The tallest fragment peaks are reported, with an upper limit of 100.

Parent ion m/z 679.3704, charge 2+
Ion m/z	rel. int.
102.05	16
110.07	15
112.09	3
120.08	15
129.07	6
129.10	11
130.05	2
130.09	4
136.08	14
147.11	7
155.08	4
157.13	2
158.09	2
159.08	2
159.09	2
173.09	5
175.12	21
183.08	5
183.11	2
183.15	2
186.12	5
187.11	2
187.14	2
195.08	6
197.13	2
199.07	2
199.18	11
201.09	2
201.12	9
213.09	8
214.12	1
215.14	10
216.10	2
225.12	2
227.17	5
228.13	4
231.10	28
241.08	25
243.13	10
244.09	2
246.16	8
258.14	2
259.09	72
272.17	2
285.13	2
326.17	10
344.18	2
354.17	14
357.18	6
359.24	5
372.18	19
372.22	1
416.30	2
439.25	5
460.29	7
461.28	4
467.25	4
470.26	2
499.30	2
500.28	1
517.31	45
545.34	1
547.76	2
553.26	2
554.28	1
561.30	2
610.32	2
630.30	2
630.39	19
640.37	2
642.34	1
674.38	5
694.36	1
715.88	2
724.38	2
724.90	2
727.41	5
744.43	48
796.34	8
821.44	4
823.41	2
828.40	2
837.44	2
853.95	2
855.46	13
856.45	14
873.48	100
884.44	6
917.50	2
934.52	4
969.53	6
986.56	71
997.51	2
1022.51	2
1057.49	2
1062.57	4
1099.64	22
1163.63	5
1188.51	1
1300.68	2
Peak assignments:
y1: 175.12
y2: 246.16
y3: 359.24
y4: 460.29
y5: 517.31
y6: 630.39
y7: 744.43
y8: 873.48
y9: 986.56
y10: 1099.64
b2: 259.09
b3: 372.18
y1-NH3: 158.09
y5-H2O: 499.30
y5-NH3: 500.28
y7-NH3: 727.41
y8-H2O: 855.46
y8-NH3: 856.45
y9-NH3: 969.53
b2-H2O: 241.08
b3-H2O: 354.17
b4-H2O: 467.25
b7-H2O: 823.41
a1: 102.05
a2: 231.10
a3: 344.18
internal GT: 159.08
internal TI-CO: 187.14
internal TI-H2O: 197.13
internal II-CO: 199.18
internal TI: 215.14
internal EN-CO: 216.10
internal EI-H2O: 225.12
internal II: 227.17
internal NL: 228.13
internal EI: 243.13
internal EN: 244.09
internal IEN: 357.18
immonium R-NH3: 112.09
Peptide: EEIIENLGTIAR, 99%
Modified residues: none | Elemental formula: C58H100N16O21 | Monoisotopic mass: 1356.7249 Da | Protein: TRAP1 (MEDL_12079, A0A8S3QNR0) | Position in protein: 186-197 | Taxon: Mytilus edulis | Precursor neutral mass: 1356.726 Da | Order taken from the database: none
Another precursor seems to contribute: EAESAVFHTQLFEELRK [z=3] - y1 147.11, b2 201.09, y3 416.30, y4 545.34, y5 674.38, y6 821.44, y9 1163.63

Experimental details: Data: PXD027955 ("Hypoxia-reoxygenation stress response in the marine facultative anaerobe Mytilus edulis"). The sample was prepared from Mytilus edulis. Sample conditions: material: digestive gland mitochondria; extract: phosphoprotein enrichment; treatment: normoxic control. Protease used: trypsin. Which instrument? Q Exactive.